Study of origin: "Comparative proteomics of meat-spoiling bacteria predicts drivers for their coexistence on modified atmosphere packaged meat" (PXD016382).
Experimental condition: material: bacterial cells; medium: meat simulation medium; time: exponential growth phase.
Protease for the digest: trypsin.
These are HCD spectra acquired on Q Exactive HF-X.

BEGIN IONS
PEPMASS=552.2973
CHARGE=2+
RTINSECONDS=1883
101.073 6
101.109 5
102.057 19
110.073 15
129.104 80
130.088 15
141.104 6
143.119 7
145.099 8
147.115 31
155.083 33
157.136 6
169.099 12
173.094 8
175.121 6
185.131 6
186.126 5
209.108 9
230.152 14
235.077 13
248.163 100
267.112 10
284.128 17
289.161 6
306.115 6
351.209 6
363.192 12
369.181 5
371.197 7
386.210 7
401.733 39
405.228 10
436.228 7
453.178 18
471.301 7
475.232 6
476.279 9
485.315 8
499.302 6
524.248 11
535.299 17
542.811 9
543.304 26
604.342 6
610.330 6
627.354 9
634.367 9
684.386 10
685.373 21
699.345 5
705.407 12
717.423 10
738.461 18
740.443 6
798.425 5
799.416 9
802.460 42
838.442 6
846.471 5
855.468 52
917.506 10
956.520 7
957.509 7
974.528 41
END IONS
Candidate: ATEPAVVM(+15.99)AAK
Probability correct: 99%
Close rivals: n/a
Elemental formula: C47H82N12O16S | Calculated mass: 1102.5692 Da | Error: +9.8 ppm | Bonds covered: 7 of 10 | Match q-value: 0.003 | Measured neutral mass: 1102.580 Da
Fragment matches: 101.109 (immonium K), 102.057 (immonium E), 129.104 (y1-H2O+), 130.088 (y1-NH3+), 145.099 (a2+), 147.115 (y1+), 155.083 (b2-H2O+), 173.094 (b2+), 284.128 (b3-H2O+), 401.733 (y8++), 436.228 (y4+), 471.301 (y5-CH4SO+), 535.299 (y5+), 634.367 (y6+), 705.407 (y7+), 738.461 (y8-CH4SO+), 802.460 (y8+)
Another precursor seems to contribute: KGAELQIDTK, 2+, precursor 551.82. Ions: 186.126 (b2+), 248.163 (y2+), 363.192 (y3+), 386.210 (b4+), 476.279 (y4+), 604.342 (y5+), 627.354 (b6+), 717.423 (y6+), 740.443 (b7+), 846.471 (y7+), 855.468 (b8+), 917.506 (y8+), 956.520 (b9+), 974.528 (y9+)